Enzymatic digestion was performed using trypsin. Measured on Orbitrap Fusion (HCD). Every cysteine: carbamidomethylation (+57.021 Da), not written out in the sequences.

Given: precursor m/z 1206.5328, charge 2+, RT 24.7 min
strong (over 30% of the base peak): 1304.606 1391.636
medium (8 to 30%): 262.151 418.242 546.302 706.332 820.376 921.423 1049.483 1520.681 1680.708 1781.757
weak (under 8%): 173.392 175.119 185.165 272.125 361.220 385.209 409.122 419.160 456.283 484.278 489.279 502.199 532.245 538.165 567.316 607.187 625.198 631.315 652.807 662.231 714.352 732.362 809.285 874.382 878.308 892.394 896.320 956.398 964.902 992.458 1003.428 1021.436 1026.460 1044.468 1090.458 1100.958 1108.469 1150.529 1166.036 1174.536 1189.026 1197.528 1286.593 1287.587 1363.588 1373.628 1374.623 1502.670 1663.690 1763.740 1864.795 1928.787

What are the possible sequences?
LVN[Deamidated]GVM[Oxidation]TCESPGTGATNCGAGVSR
Confidence in the match: 0.95

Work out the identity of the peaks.
175.119 y_1, 185.165 a_2, 262.151 y_2, 272.125 int(VN[Deamidated]G), 361.220 y_3, 385.209 b_4, 409.122 int(M[Oxidation]TC), 418.242 y_4, 419.160 int(N[Deamidated]GVM[Oxidation]), 456.283 a_5, 484.278 b_5, 489.279 y_5, 538.165 int(M[Oxidation]TCE), 546.302 y_6, 567.316 b_6-CH4SO, 631.315 b_6, 652.807 y_14²⁺, 706.332 y_7, 714.352 b_7-H2O, 732.362 b_7, 820.376 y_8, 874.382 b_8-H2O, 892.394 b_8, 921.423 y_9, 964.902 y_19²⁺, 992.458 y_10, 1003.428 b_9-H2O, 1021.436 b_9, 1044.468 b_10-CH4SO, 1049.483 y_11, 1090.458 b_10-H2O, 1108.469 b_10, 1150.529 y_12, 1174.536 p-CH4SO²⁺, 1197.528 p-H2O²⁺, 1286.593 y_14-H2O, 1287.587 y_14-NH3, 1304.606 y_14, 1363.588 b_13, 1373.628 y_15-H2O, 1374.623 y_15-NH3, 1391.636 y_15, 1502.670 y_16-H2O, 1520.681 y_16, 1663.690 y_17-NH3, 1680.708 y_17, 1763.740 y_18-H2O, 1781.757 y_18, 1864.795 y_19-CH4SO, 1928.787 y_19

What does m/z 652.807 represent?
m/z 652.807 represents y_14²⁺, namely the last 14 residues (PGTGATNCGAGVSR), charge 2+.

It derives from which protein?
Periplasmic oligopeptide-binding protein (oppA, A0A0D8FXN5), residues 436 to 459.

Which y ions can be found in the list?
y1, y2, y3, y4, y5, y6, y7, y8, y9, y10, y11, y12, y14, y15, y16, y17, y18 and y19.